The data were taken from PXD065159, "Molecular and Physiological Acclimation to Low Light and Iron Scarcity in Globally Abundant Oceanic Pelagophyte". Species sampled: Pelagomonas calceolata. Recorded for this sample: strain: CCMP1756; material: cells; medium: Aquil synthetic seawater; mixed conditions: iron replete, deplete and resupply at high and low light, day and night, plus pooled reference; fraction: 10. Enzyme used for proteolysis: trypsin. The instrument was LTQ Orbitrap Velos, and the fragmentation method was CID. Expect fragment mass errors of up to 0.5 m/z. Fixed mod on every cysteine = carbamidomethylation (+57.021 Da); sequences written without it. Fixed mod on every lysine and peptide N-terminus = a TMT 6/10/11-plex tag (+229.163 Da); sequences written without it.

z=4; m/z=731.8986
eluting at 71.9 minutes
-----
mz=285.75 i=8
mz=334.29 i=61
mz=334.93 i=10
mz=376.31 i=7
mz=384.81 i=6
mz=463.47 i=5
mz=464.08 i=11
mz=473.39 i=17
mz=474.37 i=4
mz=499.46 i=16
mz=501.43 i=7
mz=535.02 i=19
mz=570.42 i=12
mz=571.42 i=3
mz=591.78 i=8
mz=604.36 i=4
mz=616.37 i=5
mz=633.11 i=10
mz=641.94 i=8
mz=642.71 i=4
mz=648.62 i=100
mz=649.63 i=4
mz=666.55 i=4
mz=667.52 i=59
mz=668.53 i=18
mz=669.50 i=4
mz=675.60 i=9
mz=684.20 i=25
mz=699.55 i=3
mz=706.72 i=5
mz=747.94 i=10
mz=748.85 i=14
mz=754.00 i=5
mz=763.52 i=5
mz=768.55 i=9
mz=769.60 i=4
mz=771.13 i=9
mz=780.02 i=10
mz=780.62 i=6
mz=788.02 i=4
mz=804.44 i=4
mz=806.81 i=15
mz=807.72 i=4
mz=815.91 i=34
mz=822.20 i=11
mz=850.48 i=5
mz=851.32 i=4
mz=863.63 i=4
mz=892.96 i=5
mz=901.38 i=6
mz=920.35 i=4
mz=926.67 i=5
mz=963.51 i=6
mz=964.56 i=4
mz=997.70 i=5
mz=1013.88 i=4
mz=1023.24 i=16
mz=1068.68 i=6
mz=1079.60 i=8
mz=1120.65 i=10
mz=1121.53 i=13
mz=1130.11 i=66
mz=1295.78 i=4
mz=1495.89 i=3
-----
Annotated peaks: 285.75 y3^2; 334.29 y4^2; 376.31 y1; 384.81 y5^2; 464.08 b7^2; 473.39 y2; 474.37 y2 M+1; 499.46 b8^2; 501.43 b3; 535.02 b9^2; 570.42 y3; 571.42 y3 M+1; 641.94 y10^2; 648.62 b11^2; 667.52 y4; 668.53 y4 M+1; 684.20 b12^2; 748.85 b13^2; 768.55 y5; 769.60 y5 M+1; 771.13 y12-18^2; 780.02 y12^2; 806.81 y13-18^2 or y13-17^2; 815.91 y13^2; 822.20 b14^2; 850.48 b15^2; 926.67 b7; 997.70 b8; 1068.68 b9; 1120.65 b20-18^2; 1295.78 b11; 1495.89 b13
Putative peptide: GLTPEQAAANLAEFGTNELTPPPK
Chance of being right: 99%
Modified residues: only the fixed ones; Chemical formula: C125[13C]8H212N30[15N]2O41; Intensity explained: 68%; Backbone bonds with an ion: 14 of 23; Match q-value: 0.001; From protein: Cation-transporting P-type ATPase N-terminal domain-containing protein (PECAL_6P04890, A0A8J2T1N8); Measured neutral mass: 2923.565 Da; Order taken from the database: G1-T3, P4-A7, N10-L11, T16-L19